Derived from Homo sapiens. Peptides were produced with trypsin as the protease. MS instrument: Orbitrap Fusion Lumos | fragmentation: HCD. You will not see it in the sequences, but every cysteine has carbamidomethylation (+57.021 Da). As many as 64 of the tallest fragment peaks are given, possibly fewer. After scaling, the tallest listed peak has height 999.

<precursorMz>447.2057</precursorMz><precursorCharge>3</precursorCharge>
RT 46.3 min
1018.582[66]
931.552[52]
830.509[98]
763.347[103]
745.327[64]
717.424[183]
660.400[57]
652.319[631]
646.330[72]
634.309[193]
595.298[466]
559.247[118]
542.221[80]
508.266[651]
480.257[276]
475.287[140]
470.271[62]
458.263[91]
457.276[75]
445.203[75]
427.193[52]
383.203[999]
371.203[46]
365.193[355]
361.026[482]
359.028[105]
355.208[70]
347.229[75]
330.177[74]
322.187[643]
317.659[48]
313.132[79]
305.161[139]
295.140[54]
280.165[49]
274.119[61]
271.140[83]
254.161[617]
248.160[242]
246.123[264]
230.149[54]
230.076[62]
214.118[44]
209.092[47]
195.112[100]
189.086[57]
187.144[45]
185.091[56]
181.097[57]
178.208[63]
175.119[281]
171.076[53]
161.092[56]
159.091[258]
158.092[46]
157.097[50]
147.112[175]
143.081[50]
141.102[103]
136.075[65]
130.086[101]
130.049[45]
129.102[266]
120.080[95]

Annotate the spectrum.
- 175.119: y1 +R
- 322.187: y2 +F
- 508.266: y3 +W
- 595.298: y4 +S
- 652.319: y5 +G
- 330.177: b2 +SK(gg)
- 445.203: b3 +D
- 559.247: b4 +N
- 158.092: y1-NH3
- 305.161: y2-NH3
- 246.123: y3-NH3++
- 634.309: y5-H2O
- 317.659: y5-H2O++
- 763.347: y6-H2O
- 427.193: b3-H2O
- 542.221: b4-NH3
- 230.076: int. DN
- 274.119: int. SW
- 120.080: imm F
- 159.091: imm W

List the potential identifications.
  SK(gg)DNEGSWFR - 99%

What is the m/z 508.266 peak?
At m/z 508.266: y3, corresponding to the last 3 residues (WFR), charge 1+.

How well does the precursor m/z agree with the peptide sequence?
The calculated value is m/z 447.2057, and the resulting error is 0.0 ppm.

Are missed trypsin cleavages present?
No.

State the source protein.
Protein NipSnap homolog 1 (NIPSNAP1, Q9BPW8), residues 36 to 45.